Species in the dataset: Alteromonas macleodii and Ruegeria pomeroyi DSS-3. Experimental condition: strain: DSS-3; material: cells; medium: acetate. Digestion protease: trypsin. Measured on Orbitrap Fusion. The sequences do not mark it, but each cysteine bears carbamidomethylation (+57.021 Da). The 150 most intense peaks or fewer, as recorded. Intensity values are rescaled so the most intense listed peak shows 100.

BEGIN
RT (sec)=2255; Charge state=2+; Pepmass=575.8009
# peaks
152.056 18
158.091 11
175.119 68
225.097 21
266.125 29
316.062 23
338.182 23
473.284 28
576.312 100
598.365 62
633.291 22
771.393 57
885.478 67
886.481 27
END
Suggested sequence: AGHSAEPALAAR, probability 90%
Modified residues: none | Monoisotopic mass: 1149.5891 Da | Error: -1.6 ppm | Intensity explained: 51% | Backbone bonds with an ion: 3 of 11 | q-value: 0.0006 | Species: Ruegeria pomeroyi | Precursor neutral mass: 1149.587 Da
Interpreted peaks: 175.119 is y1; 598.365 is y6; 885.478 is y9; 266.125 is b3; 158.091 is y1-NH3; 225.097 is int HS; 886.481 is y9 M+1